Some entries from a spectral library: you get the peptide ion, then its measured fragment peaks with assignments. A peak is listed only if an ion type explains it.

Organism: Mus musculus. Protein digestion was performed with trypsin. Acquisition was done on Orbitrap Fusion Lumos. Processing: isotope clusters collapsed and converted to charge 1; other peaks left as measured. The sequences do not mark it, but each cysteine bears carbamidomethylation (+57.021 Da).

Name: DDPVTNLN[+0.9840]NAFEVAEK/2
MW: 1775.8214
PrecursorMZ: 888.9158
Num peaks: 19
129.1019 5 y1-H2O+
130.0860 2 y1-NH3+
298.1758 2 int. PVT
328.1136 10 b3+
399.1872 2 a4+
427.1808 2 b4+
446.2599 2 y4+
528.2313 3 b5+
755.3561 4 b7+
765.3761 9 y14-NH3++
793.4098 3 y7+
907.4504 7 y8+
1022.4745 30 y9+
1135.5563 16 y10+
1249.6049 20 y11+
1333.6239 2 y12-NH3+
1350.6483 34 y12+
1546.7705 24 y14+
1776.8351 100 precursor+
Probability correct: 98%

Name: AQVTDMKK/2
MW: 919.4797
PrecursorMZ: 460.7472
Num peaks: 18
129.1021 15 y1-H2O+
147.1125 7 y1+
183.0760 18 b2-NH3+
200.1025 53 b2+
201.1229 4 int. VT
260.1414 3 int. MK
275.2065 4 y2+
299.1703 4 b3+
316.1493 3 int. VTD
406.2472 8 y3+
416.2225 9 y7-H2O++
425.2296 4 y7++
521.2747 5 y4+
604.3064 3 y5-H2O+
622.3215 45 y5+
703.3758 4 y6-H2O+
721.3896 100 y6+
832.4211 30 y7-NH3+
Probability correct: 99%